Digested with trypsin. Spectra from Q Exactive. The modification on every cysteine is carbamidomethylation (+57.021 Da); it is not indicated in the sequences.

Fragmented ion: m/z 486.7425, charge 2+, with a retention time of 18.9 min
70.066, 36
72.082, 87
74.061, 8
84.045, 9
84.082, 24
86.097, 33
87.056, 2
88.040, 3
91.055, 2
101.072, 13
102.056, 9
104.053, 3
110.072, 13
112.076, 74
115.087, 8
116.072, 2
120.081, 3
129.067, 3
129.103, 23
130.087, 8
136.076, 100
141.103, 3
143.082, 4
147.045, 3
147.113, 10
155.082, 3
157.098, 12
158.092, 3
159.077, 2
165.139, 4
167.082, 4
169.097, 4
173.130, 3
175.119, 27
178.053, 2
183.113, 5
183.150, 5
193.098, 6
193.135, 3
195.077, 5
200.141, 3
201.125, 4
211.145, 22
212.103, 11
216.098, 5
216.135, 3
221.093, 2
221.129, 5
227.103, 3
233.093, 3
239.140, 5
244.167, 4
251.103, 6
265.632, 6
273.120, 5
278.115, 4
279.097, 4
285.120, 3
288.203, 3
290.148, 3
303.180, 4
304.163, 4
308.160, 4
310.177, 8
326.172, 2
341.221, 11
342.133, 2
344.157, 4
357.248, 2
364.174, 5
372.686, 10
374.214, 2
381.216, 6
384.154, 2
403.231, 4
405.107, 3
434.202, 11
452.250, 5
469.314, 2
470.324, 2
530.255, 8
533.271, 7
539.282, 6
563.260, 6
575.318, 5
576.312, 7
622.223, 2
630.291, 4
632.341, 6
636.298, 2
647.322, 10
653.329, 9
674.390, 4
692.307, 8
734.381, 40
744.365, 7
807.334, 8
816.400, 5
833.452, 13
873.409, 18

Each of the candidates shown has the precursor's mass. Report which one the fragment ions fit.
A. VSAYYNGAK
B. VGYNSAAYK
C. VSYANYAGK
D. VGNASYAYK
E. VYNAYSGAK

Answer B: VGYNSAAYK.

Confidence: 99%
Annotated peaks: {"Imm-V": 72.082, "Imm-K-NH3": 84.082, "Imm-N": 87.056, "a2": 129.103, "y1-NH3": 130.087, "Imm-Y": 136.076, "y1": 147.113, "b2": 157.098, "internal NSA": 273.120, "y2": 310.177, "internal NSAA": 344.157, "y3": 381.216, "b4": 434.202, "y4": 452.250, "y5": 539.282, "y6-NH3": 636.298, "y6": 653.329, "y7": 816.400, "y8": 873.409}
Likely also present: YDECLDR [z=2] - y1 175.119, b2 279.097, y2 290.148, y3 403.231, y4 563.260, y5 692.307, y6 807.334